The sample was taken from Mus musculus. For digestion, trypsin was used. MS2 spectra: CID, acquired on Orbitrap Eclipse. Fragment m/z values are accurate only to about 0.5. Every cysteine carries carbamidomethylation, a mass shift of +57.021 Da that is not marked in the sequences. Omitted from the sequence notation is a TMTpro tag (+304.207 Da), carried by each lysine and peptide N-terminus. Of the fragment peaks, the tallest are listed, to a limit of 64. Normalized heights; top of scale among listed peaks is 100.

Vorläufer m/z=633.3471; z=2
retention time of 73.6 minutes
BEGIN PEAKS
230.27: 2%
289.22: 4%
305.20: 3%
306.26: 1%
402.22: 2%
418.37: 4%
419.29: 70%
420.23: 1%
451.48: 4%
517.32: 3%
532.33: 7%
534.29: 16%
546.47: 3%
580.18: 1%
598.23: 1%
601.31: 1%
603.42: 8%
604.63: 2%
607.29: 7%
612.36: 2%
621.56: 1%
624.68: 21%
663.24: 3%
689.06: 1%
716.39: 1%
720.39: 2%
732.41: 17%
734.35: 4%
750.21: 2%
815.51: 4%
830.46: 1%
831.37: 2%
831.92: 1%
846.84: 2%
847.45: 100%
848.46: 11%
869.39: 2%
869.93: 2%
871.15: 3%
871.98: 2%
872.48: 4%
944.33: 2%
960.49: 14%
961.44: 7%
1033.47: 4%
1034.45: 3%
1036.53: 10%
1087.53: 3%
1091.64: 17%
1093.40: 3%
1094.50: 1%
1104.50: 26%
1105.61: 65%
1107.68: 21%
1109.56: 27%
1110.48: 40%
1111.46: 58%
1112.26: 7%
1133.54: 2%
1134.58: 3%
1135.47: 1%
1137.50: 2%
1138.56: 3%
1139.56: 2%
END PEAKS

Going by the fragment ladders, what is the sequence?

The precursor m/z of 633.3471 at charge 2+ translates to a neutral mass of 1264.680 Da.

Reading the y ions from the C-terminus, with water plus a proton (19.018) as the start:
y 534.29: +515.27 = a gap of unknown composition
y 663.24: +128.95 = E
y 734.35: +71.11 = A
y 847.45: +113.10 = L/I
Delta (MH+ - last y): 418.24 = N with the terminal +304.21

b series | from N-terminus | start H+ (1.007):
b2 532.33: +531.32 = a mass that would fit A + R, or L/I + N, or Q + V, after taking off the terminal +304.21
b3 603.42: +71.09 = A
b4 732.41: +128.99 = E
b6 960.49: +228.08 = a mass that would fit D + L/I, or E + V, or M + P, or N + N
b7 1091.64: +131.15 = M
Interval from the last b ion to the full peptide (MH+ less H2O): 156.04 = R

Reading, N- to C-terminus: NLAE<228.08>MR (unresolved stretches are given as masses). I and L are not distinguished.

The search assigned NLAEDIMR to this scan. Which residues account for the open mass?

228.08 Da is DI, whose residues add up to 228.111.
The peptide's calculated mass is 1264.677 Da.

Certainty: 0.99
Peak identities: y2-NH3 = 289.22, y3 or b1 = 419.29, y4-NH3 = 517.32, b2 = 532.33, y4 = 534.29, b3 = 603.42, prec-H2O^2+ = 624.68, y5 = 663.24, b4 = 732.41, y6 = 734.35, y7 = 847.45, y7 iso1 = 848.46, b6 = 960.49, b6 iso1 = 961.44, b7 = 1091.64